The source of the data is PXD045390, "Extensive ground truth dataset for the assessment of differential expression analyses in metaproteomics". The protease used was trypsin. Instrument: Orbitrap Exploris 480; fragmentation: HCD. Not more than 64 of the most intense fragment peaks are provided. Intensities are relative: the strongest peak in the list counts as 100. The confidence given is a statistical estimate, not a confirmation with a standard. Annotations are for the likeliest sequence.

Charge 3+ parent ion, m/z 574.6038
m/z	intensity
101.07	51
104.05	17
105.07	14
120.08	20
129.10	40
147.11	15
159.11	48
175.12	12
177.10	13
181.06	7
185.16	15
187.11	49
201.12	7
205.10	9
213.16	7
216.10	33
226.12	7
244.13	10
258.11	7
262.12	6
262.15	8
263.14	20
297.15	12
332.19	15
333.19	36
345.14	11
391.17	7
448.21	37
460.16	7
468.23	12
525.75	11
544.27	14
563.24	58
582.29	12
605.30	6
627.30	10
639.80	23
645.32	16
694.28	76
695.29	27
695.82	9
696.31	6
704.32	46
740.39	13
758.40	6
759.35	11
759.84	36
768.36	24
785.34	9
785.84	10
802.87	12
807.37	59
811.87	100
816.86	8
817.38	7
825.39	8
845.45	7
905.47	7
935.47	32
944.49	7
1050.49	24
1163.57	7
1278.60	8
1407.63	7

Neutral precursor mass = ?
1720.790 Da. Working: subtract the proton mass 1.00728 from the m/z, then multiply by 3.

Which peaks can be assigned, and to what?
101.07 is immonium Q; 104.05 is immonium M; 159.11 is a2; 175.12 is y1; 187.11 is b2; 216.10 is y4-NH3++; 244.13 is internal DK; 258.11 is internal QE; 262.15 is y2; 297.15 is b3-H2O; 333.19 is y3; 345.14 is internal SQE; 448.21 is y4; 460.16 is internal SQED; 468.23 is y8++; 525.75 is y9++; 563.24 is y5; 582.29 is y10++; 639.80 is y11++; 694.28 is y6; 704.32 is y12++; 759.35 is y13-H2O++; 759.84 is y13-NH3++; 768.36 is y13++; 802.87 is y14-H2O++; 807.37 is y7; 811.87 is y14++; 935.47 is y8; 1050.49 is y9; 1163.57 is y10; 1278.60 is y11; 1407.63 is y12

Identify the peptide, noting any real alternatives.
VSQEDLDKLMDDASR
Confidence: 99%

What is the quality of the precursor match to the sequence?
-2.4 ppm, based on a calculated m/z of 574.6052.

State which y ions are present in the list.
y1, y2, y3, y4, y5, y6, y7, y8, y9, y10, y11, y12, y13 and y14.